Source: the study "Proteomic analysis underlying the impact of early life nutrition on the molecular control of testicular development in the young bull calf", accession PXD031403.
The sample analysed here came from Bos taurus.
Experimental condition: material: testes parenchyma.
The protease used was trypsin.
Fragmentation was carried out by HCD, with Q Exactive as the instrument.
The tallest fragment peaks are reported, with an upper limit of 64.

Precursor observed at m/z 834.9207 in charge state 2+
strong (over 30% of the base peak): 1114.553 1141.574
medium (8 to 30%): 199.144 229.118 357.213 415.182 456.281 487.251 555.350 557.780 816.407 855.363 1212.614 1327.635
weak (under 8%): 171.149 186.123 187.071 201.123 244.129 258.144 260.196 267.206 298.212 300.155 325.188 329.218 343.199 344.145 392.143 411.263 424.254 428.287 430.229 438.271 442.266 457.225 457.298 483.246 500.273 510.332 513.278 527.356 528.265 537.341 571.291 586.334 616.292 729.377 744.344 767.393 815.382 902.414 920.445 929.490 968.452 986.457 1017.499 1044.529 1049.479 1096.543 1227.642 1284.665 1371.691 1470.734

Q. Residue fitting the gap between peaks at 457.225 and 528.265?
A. The two peaks differ by 71.040; this matches alanine (A), residue mass 71.037.

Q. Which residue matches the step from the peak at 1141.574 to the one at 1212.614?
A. Peak-to-peak difference 71.040; matches alanine (A), residue mass 71.037.

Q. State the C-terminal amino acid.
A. Lysine [K].

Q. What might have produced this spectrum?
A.
#1 LDIDAPDISIEGPEGK | very strong

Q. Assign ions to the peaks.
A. {"186.123": "y2-H2O", "201.123": "a2", "229.118": "b2", "300.155": "internal IDA", "344.145": "internal DID", "415.182": "internal DIDA", "430.229": "y4", "457.225": "b4", "487.251": "y5", "500.273": "a5", "528.265": "b5", "571.291": "y11++", "616.292": "y6", "729.377": "y7", "816.407": "y8", "929.490": "y9", "1044.529": "y10", "1141.574": "y11", "1212.614": "y12", "1327.635": "y13"}
Probably mixed in: VVVSGLPPSGSWQDLK/2 at m/z 834.95, with b2 199.144, y2 260.196, b3 298.212, b5 442.266, b6 555.350, y8 920.445, y9 1017.499, y10 1114.553, y11 1227.642, y12 1284.665, y13 1371.691